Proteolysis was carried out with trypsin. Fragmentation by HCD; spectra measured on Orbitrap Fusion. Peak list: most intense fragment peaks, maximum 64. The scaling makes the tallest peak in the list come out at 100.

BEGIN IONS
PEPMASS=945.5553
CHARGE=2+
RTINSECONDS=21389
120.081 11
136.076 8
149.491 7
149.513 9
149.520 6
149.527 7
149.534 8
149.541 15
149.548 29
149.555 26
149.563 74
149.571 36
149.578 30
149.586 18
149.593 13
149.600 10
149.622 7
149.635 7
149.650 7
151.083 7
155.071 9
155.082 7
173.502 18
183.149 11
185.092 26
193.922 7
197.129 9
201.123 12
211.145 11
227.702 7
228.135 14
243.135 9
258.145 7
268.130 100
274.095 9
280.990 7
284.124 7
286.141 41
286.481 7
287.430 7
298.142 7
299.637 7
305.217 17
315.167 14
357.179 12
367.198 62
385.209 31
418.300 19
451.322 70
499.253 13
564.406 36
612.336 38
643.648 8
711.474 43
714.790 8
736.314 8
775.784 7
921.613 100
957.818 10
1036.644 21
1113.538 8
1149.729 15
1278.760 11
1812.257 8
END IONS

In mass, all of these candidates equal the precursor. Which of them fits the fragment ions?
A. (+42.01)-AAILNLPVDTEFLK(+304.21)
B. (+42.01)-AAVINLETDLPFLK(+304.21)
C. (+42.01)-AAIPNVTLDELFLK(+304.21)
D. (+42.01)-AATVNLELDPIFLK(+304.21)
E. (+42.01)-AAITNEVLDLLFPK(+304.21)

Which one? D, (+42.01)-AATVNLELDPIFLK(+304.21). The matched b and y ions number 4 for A, 6 for B, 4 for C, 12 for D and 5 for E.

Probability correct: 90%
Explained peaks:
m/z 921.613: y_5+
m/z 268.130: b_3-H2O+
m/z 451.322: y_1+
m/z 367.198: b_4-H2O+
m/z 711.474: y_3+
m/z 286.141: b_3+
m/z 612.336: b_6+
m/z 564.406: y_2+
m/z 385.209: b_4+
m/z 185.092: b_2+
m/z 1036.644: y_6+
m/z 305.217: whole tag
m/z 1149.729: y_7+
m/z 228.135: int NL
m/z 315.167: int TVN
m/z 499.253: b_5+
m/z 201.123: int TV
m/z 357.179: int NLE
m/z 183.149: int PI-CO
m/z 1278.760: y_8+
m/z 211.145: int PI
m/z 120.081: F immonium
m/z 243.135: int LE
m/z 258.145: a_3+